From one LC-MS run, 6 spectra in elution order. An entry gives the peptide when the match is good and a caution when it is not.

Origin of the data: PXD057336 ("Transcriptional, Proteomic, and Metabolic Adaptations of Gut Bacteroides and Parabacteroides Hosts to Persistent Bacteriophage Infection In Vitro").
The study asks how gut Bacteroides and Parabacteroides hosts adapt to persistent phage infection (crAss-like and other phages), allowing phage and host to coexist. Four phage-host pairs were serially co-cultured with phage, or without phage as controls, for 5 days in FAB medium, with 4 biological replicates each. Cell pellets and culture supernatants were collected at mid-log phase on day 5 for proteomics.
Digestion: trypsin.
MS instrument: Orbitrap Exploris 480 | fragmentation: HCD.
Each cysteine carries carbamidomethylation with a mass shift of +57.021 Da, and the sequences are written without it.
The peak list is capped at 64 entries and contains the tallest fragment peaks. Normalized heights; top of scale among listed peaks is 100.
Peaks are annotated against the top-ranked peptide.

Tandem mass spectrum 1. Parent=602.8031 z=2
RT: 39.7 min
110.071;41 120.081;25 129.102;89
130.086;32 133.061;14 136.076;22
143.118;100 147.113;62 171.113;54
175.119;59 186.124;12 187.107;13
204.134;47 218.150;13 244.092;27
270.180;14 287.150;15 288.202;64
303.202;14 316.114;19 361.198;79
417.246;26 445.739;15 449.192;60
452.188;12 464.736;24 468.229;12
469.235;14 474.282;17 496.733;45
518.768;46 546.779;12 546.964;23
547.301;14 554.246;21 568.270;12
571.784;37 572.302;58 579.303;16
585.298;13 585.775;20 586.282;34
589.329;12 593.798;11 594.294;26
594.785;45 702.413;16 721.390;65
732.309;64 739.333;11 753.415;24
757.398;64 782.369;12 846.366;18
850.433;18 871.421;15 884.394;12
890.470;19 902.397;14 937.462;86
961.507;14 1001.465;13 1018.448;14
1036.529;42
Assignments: 147.113 [y1], 204.134 [y2], 303.202 [y3], 753.415 [y7], 890.470 [y8], 445.739 [y8^2], 961.507 [y9], 244.092 [b2], 452.188 [b4], 739.333 [b7], 902.397 [b8], 1001.465 [b9], 129.102 [y1-H2O], 130.086 [y1-NH3], 186.124 [y2-H2O], 187.107 [y2-NH3], 884.394 [b8-H2O], 593.798 [prec-H2O^2], 110.071 [imm(H)], 136.076 [imm(Y)]
Top candidate: DQAHSVTYVGK
Probability correct: 99%
Other possibilities: nothing close
Source protein: GTPase HflX (hflX, A0A139LQQ1)

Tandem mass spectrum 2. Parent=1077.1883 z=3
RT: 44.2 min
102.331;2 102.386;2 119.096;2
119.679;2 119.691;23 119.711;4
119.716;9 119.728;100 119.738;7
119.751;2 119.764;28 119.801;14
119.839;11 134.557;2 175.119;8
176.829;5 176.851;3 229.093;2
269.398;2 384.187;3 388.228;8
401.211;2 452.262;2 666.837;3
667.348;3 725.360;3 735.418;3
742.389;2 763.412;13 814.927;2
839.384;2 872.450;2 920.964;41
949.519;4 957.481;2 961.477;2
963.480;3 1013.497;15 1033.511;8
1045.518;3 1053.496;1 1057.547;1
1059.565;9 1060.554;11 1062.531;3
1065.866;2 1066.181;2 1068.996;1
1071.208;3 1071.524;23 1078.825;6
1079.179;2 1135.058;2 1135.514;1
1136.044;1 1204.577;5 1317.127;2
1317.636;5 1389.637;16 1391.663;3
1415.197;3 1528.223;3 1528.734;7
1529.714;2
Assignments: 175.119 [y1], 401.211 [y3], 961.477 [y8], 1204.577 [y10], 1389.637 [y12], 1317.636 [y23^2], 229.093 [b2], 666.837 [b11^2], 814.927 [b14^2], 920.964 [b16^2], 1013.497 [b18^2], 1135.058 [b20^2], 1317.127 [b23^2], 1415.197 [b25^2], 1528.223 [b27^2], 384.187 [y3-NH3], 667.348 [y6-NH3], 742.389 [b13-NH3^2], 1071.524 [prec-NH3^3], 1528.734 [b27^2+i]
Top candidate: NNNPRPVQQQRPAQPN[Deamidated]ANNENYSPVPER
Probability correct: 90%
Other possibilities: nothing close
Source protein: Transcription termination factor Rho (rho, A0A412YG08)

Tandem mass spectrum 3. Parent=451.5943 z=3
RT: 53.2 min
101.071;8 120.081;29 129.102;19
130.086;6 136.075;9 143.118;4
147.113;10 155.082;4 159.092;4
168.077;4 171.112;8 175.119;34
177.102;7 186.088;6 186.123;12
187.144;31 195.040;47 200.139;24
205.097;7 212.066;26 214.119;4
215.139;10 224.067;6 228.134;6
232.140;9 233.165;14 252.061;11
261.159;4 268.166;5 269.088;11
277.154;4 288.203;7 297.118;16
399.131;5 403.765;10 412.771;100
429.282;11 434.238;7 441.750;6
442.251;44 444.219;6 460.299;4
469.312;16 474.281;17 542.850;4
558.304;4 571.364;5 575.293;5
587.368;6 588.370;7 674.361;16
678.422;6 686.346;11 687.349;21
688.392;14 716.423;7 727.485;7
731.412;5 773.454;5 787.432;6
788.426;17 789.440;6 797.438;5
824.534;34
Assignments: 147.113 [y1], 429.282 [y4], 727.485 [y7], 824.534 [y8], 412.771 [y8^2], 469.312 [y9^2], 542.850 [y10^2], 571.364 [y11^2], 212.066 [b2], 269.088 [b3], 129.102 [y1-H2O], 130.086 [y1-NH3], 195.040 [b2-NH3], 252.061 [b3-NH3], 399.131 [b4-NH3], 268.166 [IPG internal], 120.081 [imm(F)]
Top candidate: N[Ammonia-loss]NGFIPGIKPGKK
Probability correct: 35%
Other possibilities: NN[Ammonia-loss]GFIPGIKPGKK [35%]; something unlisted [30%]
Same sequence; the site is what is uncertain.

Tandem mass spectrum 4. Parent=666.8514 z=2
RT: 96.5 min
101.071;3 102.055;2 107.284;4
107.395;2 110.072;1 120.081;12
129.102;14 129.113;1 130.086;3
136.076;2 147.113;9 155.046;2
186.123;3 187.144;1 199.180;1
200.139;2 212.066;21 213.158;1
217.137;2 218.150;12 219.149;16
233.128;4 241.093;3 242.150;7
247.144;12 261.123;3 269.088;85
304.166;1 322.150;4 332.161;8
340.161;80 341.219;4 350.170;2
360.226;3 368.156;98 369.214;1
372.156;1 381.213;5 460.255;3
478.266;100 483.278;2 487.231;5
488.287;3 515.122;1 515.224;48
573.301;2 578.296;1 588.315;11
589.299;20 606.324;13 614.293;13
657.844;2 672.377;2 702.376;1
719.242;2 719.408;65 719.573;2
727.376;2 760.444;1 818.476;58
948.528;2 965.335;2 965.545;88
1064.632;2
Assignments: 147.113 [y1], 218.150 [y2], 381.213 [y3], 478.266 [y4], 606.324 [y5], 719.408 [y6], 818.476 [y7], 965.545 [y8], 483.278 [y8^2], 155.046 [b2], 212.066 [b3], 269.088 [b4], 368.156 [b5], 515.224 [b6], 614.293 [b7], 727.376 [b8], 129.102 [y1-H2O], 130.086 [y1-NH3], 200.139 [y2-H2O], 460.255 [y4-H2O], 589.299 [y5-NH3], 702.376 [y6-NH3], 241.093 [a4], 340.161 [a5], 487.231 [a6], 657.844 [prec-H2O^2], 213.158 [VL internal], 219.149 [VF-CO internal], 233.128 [PY-CO internal], 242.150 [LQ internal], 247.144 [VF internal], 261.123 [PY internal], 304.166 [GVF internal], 332.161 [PYA internal], 341.219 [VLQ internal], 360.226 [FVL internal], 488.287 [FVLQ internal], 101.071 [imm(Q)], 120.081 [imm(F)], 136.076 [imm(Y)]
Top candidate: GN[Ammonia-loss]GGVFVLQPYAK
Probability correct: 70%
Other possibilities: something unlisted [30%]

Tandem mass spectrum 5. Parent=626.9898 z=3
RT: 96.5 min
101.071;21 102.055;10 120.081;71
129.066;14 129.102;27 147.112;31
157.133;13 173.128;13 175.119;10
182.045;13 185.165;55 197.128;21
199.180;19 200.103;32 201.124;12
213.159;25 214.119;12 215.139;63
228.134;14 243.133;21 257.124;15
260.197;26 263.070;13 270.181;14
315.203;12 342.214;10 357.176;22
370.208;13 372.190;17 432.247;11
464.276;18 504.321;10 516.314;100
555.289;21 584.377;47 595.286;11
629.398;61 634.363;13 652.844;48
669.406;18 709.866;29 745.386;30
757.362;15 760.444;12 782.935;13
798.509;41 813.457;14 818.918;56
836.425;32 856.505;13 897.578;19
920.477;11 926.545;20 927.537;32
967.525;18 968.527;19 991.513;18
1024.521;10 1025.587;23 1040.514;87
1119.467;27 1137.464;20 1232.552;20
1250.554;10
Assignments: 147.112 [y1], 260.197 [y2], 516.314 [y6], 629.398 [y7], 315.203 [y7^2], 652.844 [y14^2], 709.866 [y15^2], 745.386 [y16^2], 818.918 [y17^2], 243.133 [b2], 1250.554 [b12], 129.102 [y1-H2O], 372.190 [b3-H2O], 1119.467 [b11-H2O], 1232.552 [b12-H2O], 102.055 [a1], 215.139 [a2], 101.071 [GA-CO internal], 129.066 [GA internal], 200.103 [GAA internal], 228.134 [GGL internal], 257.124 [GGAA internal], 120.081 [imm(F)]
Top candidate: ELFANPDVDGGLIGGAALK with a sodium ion in place of a proton (+21.982 Da); the site is not settled
Probability correct: 90%
Other possibilities: nothing close

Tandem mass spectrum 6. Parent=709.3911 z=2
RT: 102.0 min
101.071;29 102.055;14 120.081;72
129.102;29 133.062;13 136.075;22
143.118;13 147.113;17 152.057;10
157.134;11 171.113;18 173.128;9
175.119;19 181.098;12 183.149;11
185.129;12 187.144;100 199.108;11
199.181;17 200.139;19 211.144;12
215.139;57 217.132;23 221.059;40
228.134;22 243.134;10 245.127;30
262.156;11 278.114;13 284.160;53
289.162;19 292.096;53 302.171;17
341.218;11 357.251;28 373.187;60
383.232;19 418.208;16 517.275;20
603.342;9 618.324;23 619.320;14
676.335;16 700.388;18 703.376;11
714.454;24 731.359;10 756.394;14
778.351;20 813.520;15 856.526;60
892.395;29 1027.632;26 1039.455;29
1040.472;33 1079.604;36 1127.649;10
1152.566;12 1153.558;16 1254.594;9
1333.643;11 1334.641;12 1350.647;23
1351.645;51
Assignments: 147.113 [y1], 357.251 [y3], 714.454 [y6], 813.520 [y7], 1027.632 [y9], 221.059 [b2], 292.096 [b3], 129.102 [y1-H2O], 700.388 [prec-H2O^2], 120.081 [imm(F)]
Top candidate: M[Dioxidation]GAVDVVPFIPIK
Probability correct: 80%
Other possibilities: something unlisted [20%]